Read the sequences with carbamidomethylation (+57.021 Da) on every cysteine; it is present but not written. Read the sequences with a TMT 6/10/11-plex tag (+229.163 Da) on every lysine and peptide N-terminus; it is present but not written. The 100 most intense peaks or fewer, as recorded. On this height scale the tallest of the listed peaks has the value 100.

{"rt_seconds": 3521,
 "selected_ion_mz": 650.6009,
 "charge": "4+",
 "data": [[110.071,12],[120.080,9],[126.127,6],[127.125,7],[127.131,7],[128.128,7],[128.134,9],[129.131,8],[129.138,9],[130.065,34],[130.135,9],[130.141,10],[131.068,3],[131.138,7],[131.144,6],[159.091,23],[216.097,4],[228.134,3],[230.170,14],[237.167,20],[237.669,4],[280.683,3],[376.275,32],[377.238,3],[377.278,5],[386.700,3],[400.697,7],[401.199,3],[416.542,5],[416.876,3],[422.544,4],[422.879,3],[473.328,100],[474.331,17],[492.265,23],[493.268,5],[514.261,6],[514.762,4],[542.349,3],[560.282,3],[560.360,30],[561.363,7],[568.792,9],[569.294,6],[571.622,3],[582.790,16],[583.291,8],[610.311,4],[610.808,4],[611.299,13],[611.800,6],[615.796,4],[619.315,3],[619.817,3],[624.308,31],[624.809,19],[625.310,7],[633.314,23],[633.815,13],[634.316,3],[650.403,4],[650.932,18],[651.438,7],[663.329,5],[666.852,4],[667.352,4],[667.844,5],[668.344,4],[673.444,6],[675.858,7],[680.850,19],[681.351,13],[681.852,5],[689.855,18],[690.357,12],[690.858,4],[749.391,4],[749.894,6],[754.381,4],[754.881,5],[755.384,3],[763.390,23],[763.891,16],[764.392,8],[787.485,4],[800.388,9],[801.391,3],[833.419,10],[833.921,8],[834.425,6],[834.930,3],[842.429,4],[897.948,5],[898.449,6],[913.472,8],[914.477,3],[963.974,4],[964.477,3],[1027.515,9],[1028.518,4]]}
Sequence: FN(deam)GGGHINHTIFWTNLSPK
Estimated confidence: 0.99
Next best: -
Mods: deamidation on N2
Formula: C115[13C]8H181N29[15N]2O31
Theoretical neutral mass: 2598.3749 Da
Mass error: -0.2 ppm
Bond coverage: 15 of 18
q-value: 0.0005
From protein: Superoxide dismutase [Mn], mitochondrial (Sod2, P09671)
Position in protein: 90-108
Measured neutral mass: 2598.374 Da
Peak annotations:
y1 376.28
y2 473.33
y2++ 237.17
y3 560.36
y3++ 280.68
y4 673.44
y5 787.49
b1 377.24
b2 492.27
b5 663.33
b6 800.39
b6++ 400.70
b7 913.47
b8 1027.52
b8++ 514.26
b9++ 582.79
b10++ 633.31
b10+++ 422.54
b11++ 689.86
b12++ 763.39
b15++ 963.97
y3-H2O 542.35
b10-H2O++ 624.31
b11-H2O++ 680.85
b12-H2O++ 754.38
b12-NH3++ 754.88
b14-H2O++ 897.95
TN internal 216.10
IN internal 228.13
imm. H 110.07
imm. F 120.08
imm. W 159.09
whole tag 230.17
reporter 126.13
reporter 127.13
reporter 127.13
reporter 128.13
reporter 128.13
reporter 129.13
reporter 129.14
reporter 130.14
reporter 130.14
reporter 131.14
reporter 131.14
y2++ 13C 237.67
y1 13C 377.28
b6++ 13C 401.20
b10+++ 13C 422.88
y2 13C 474.33
b2 13C 493.27
b8++ 13C 514.76
y3 13C 561.36
b9++ 13C 583.29
b10-H2O++ 13C 624.81
b10-H2O++ 13C2 625.31
b10++ 13C 633.82
b10++ 13C2 634.32
b11-H2O++ 13C 681.35
b11-H2O++ 13C2 681.85
b11++ 13C 690.36
b11++ 13C2 690.86
b12-NH3++ 13C 755.38
b12++ 13C 763.89
b12++ 13C2 764.39
b6 13C 801.39
b14-H2O++ 13C 898.45
b7 13C 914.48
b15++ 13C 964.48
b8 13C 1028.52

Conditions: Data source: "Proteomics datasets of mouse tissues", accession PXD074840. organism=Mus musculus. Conditions of this sample: strain: C57BL/6N; sex: male and female mixed in TMT set. Proteins were digested with trypsin. The instrument was Orbitrap Exploris 240, and the fragmentation method was HCD.